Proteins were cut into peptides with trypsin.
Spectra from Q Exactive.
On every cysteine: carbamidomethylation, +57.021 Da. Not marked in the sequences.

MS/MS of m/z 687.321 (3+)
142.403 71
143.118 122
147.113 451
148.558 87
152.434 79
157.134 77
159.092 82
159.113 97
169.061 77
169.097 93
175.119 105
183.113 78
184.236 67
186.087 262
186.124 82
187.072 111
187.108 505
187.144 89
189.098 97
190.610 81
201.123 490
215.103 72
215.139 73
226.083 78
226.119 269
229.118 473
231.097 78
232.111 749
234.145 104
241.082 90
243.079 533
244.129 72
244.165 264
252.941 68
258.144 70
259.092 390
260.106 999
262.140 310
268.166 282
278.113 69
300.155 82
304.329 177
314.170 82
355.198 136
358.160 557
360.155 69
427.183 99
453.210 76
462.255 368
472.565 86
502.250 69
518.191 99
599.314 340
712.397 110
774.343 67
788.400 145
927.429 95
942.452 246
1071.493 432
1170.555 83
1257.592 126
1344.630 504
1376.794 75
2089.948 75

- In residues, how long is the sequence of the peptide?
  It contains 18 residues.

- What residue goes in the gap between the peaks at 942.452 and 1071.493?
  Observed difference: 129.041. Matching residue: glutamate (E). Residue mass: 129.043.

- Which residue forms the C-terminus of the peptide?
  Lysine, written K.

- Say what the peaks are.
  {"147.113": "y(1) +K", "262.140": "y(2) +D", "462.255": "y(4) +SI", "599.314": "y(5) +H", "712.397": "y(6) +I", "942.452": "y(8) +DD", "1071.493": "y(9) +E", "1170.555": "y(10) +V", "1257.592": "y(11) +S", "1344.630": "y(12) +S", "260.106": "b(2) +VC", "244.129": "y(2)-H2O", "232.111": "a(2)", "358.160": "int(VEE)", "453.210": "int(DIHS)", "518.191": "int(CVEE)"}

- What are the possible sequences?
  VCVEEVSSVEDDIHSIDK, almost certain, 99%

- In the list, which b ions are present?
  b2.

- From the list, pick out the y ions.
  y1, y2, y4, y5, y6, y8, y9, y10, y11 and y12.

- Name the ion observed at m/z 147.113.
  m/z 147.113: y(1), the last residue (K), charge 1+.

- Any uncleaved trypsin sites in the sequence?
  Missed sites: 0.